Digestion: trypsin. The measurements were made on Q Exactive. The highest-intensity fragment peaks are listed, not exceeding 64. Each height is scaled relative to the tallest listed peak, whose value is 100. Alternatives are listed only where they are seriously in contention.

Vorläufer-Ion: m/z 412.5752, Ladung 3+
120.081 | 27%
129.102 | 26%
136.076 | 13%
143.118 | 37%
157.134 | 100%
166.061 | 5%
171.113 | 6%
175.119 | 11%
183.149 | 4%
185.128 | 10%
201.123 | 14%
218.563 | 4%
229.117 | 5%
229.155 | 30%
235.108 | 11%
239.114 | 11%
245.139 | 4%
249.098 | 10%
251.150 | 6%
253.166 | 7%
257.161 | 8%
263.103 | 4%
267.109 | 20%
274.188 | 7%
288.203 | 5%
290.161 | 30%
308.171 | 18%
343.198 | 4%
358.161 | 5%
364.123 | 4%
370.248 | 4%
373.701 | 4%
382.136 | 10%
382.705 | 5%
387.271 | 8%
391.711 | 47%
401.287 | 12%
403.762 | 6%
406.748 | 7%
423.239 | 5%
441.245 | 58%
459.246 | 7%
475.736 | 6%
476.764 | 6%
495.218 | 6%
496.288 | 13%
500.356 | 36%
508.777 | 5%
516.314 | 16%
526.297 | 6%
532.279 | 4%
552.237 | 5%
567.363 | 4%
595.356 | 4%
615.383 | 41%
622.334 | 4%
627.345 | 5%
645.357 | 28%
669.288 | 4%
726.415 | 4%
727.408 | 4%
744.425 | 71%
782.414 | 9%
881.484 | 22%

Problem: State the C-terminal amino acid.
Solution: V = valine.

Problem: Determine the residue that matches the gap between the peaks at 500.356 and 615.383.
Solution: The observed gap, 115.027, agrees with the residue mass of aspartate (D), 115.027.

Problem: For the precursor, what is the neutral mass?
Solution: Multiplying (m/z − 1.00728) by 3 gives a neutral mass of 1234.704 Da.

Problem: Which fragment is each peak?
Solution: 274.188 [y2 +RV] | 387.271 [y3 +L] | 500.356 [y4 +I] | 615.383 [y5 +D] | 744.425 [y6 +E] | 881.484 [y7 +H] | 441.245 [y7^2+] | 526.297 [y9^2+ +GI] | 185.128 [b2 +AI] | 257.161 [y2-NH3] | 370.248 [y3-NH3] | 726.415 [y6-H2O] | 157.134 [a2] | 143.118 [internal IG-CO] | 171.113 [internal IG] | 201.123 [internal DI-CO] | 229.117 [internal DI] | 239.114 [internal HE-CO] | 249.098 [internal HE-H2O] | 251.150 [internal IH] | 267.109 [internal HE] | 308.171 [internal GIH] | 358.161 [internal EDI] | 364.123 [internal HED-H2O] | 382.136 [internal HED] | 495.218 [internal IHED]

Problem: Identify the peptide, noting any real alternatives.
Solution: {"AIGIHEDILRV": "almost certain"}

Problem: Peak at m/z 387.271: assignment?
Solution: m/z 387.271 is identified as y3, representing the last 3 residues (LRV), charge 1+.